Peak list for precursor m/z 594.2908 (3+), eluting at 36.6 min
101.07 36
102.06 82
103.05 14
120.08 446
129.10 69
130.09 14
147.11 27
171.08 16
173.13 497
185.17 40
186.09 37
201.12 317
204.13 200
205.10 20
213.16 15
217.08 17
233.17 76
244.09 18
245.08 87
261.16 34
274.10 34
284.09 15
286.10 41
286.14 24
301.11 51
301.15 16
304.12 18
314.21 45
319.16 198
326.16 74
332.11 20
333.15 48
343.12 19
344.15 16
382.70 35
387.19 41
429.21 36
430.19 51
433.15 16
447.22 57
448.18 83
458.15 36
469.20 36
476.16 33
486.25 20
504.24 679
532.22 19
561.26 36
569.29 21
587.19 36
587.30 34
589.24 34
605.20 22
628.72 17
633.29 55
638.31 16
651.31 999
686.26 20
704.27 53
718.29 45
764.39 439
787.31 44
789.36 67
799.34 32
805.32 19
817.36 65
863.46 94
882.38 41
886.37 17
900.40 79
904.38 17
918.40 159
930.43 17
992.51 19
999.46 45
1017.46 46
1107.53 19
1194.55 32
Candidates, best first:
1. SLIGDTSDEVIFGQDGK | 99%
Chemical formula: C76H121N19O30; Monoisotopic mass: 1779.8527 Da; Precursor error: -1.2 ppm; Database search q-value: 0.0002
Assignments: imm Q at 101.07; imm E at 102.06; imm F at 120.08; y1-H2O at 129.10; y1-NH3 at 130.09; y1 at 147.11; a2 at 173.13; internal VI-CO at 185.17; internal GQ at 186.09; b2 at 201.12; y2 at 204.13; internal FG at 205.10; internal VI at 213.16; internal DT at 217.08; internal IF-CO at 233.17; internal QD at 244.09; internal DE at 245.08; internal IF at 261.16; internal GDT at 274.10; internal DTS-H2O at 286.10; internal GQD at 301.11; y3-H2O at 301.15; internal DTS at 304.12; b3 at 314.21; y3 at 319.16; y6 2+ at 326.16; internal SDE at 332.11; internal FGQ at 333.15; internal DEV at 344.15; y7 2+ at 382.70; internal IGDT at 387.19; y4-H2O at 429.21; y4-NH3 at 430.19; internal TSDE at 433.15; y4 at 447.22; internal FGQD at 448.18; b5 at 486.25; y5 at 504.24; b6-H2O at 569.29; b6 at 587.30; y6-H2O at 633.29; y6 at 651.31; y7 at 764.39; b8 at 789.36; y8 at 863.46; b9-H2O at 900.40; b9 at 918.40; y9 at 992.51; b10-H2O at 999.46; y10 at 1107.53; y11 at 1194.55

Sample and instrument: The sample analysed here came from Toxoplasma gondii RH. Sample conditions: strain: RH Δku80 TATi; material: tachyzoites; treatment: biotin; dose: 150 µM; time: 24 h; medium: ED1 medium in human foreskin fibroblasts; extract: streptavidin pulldown. Digestion was done with trypsin. Instrument = Q Exactive.